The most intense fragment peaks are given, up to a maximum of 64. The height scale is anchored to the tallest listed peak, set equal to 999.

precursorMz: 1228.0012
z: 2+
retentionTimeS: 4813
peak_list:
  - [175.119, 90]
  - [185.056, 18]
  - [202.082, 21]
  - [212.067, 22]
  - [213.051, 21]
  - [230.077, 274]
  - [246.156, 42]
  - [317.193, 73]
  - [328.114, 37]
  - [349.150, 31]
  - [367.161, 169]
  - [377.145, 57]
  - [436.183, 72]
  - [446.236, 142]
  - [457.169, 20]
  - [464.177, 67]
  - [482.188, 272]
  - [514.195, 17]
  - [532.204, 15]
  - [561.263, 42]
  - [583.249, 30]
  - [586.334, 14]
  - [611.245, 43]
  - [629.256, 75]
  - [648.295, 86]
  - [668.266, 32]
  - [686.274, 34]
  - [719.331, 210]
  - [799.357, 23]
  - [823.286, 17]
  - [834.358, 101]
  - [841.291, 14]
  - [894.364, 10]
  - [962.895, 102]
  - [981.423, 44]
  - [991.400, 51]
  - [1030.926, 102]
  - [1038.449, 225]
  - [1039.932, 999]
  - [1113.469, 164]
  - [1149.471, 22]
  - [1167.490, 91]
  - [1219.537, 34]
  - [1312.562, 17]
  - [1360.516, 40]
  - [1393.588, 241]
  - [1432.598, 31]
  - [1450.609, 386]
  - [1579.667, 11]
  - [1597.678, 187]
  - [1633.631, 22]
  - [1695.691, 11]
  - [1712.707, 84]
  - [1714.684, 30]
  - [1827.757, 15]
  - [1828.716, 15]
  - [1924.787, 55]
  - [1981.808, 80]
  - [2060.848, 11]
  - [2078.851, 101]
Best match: DNFPGPDDFGPEEGFDASDEAAR (prob. 99%)
Chemical formula: C105H143N27O42
Error: -0.2 ppm
Share of listed intensity explained: 91%
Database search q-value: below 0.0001
From protein: pre-mRNA 3' end processing protein WDR33 (Wdr33, Q8K4P0)
Location: 1115-1137
Taxon: Mus musculus
Precursor neutral mass: 2453.988 Da
Order not shown by the fragments: D1-N2, P6-D7, P11-E12
Peaks accounted for: y1 at 175.119 | a2 at 202.082 | b2-H2O at 212.067 | b2-NH3 at 213.051 | b2 at 230.077 | y2 at 246.156 | y3 at 317.193 | PDD internal at 328.114 | a3 at 349.150 | PGPD internal at 367.161 | b3 at 377.145 | y4 at 446.236 | b4-NH3 at 457.169 | PGPDD internal at 482.188 | b5-NH3 at 514.195 | PDDFG internal at 532.204 | y5 at 561.263 | b6-NH3 at 611.245 | PGPDDF internal at 629.256 | y6 at 648.295 | y7 at 719.331 | y8 at 834.358 | y18 2+ at 962.895 | y9 at 981.423 | y19 2+ at 991.400 | y20-H2O 2+ at 1030.926 | y10 at 1038.449 | y20 2+ at 1039.932 | y21 2+ at 1113.469 | y11-H2O at 1149.471 | y11 at 1167.490 | y13 at 1393.588 | y14-H2O at 1432.598 | y14 at 1450.609 | y15-H2O at 1579.667 | y15 at 1597.678 | y16-NH3 at 1695.691 | y16 at 1712.707 | y18 at 1924.787 | y19 at 1981.808 | y20-H2O at 2060.848 | y20 at 2078.851

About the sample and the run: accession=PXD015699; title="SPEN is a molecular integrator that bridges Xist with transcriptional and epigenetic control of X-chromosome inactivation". Origin (species): Mus musculus. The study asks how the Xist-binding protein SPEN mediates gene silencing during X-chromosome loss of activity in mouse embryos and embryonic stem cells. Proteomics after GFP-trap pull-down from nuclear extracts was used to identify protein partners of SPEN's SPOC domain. Experimental condition: material: nuclear extract; extract: GFP-trap immunoprecipitate. The digesting enzyme was trypsin. The mass spectrometer used was Q Exactive HF-X, with HCD as the fragmentation method.